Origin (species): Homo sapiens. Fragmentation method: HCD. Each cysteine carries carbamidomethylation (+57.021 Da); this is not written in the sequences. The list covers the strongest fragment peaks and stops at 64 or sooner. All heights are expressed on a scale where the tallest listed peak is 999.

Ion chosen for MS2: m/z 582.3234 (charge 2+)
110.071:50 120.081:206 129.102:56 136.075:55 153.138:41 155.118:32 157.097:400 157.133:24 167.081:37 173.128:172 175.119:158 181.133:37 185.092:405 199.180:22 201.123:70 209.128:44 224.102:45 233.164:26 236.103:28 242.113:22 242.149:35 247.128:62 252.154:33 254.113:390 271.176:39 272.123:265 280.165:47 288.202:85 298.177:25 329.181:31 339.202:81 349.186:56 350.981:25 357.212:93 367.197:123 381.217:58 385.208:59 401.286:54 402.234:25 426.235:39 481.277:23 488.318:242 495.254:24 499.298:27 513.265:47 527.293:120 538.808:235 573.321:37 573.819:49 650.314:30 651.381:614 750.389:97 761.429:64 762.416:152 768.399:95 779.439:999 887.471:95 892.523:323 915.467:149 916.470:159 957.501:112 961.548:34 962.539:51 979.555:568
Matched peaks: 175.119 = y1, 288.202 = y2, 401.286 = y3, 488.318 = y4, 651.381 = y5, 779.439 = y6, 892.523 = y7, 979.555 = y8, 538.808 = y9 2+, 185.092 = b2, 272.123 = b3, 385.208 = b4, 513.265 = b5, 271.176 = y2-NH3, 761.429 = y6-H2O, 762.416 = y6-NH3, 381.217 = y6-H2O 2+, 961.548 = y8-H2O, 481.277 = y8-H2O 2+, 167.081 = b2-H2O, 254.113 = b3-H2O, 367.197 = b4-H2O, 495.254 = b5-H2O, 157.097 = a2, 357.212 = a4, 573.321 = precursor-H2O 2+, 173.128 = int SI-CO, 201.123 = int SI, 242.149 = int IQ, 280.165 = int PSI-H2O, 298.177 = int PSI, 329.181 = int SIQ, 426.235 = int PSIQ, 136.075 = imm(Y), 573.819 = precursor-H2O 2+ isotope
Possible peptides:
1. SPSIQYSILR - 0.99
Chemical formula: C52H86N14O16
Calculated monoisotopic mass: 1162.6346 Da
Explained intensity: 77%
Organism: Homo sapiens
Order not fixed by the main ion series: none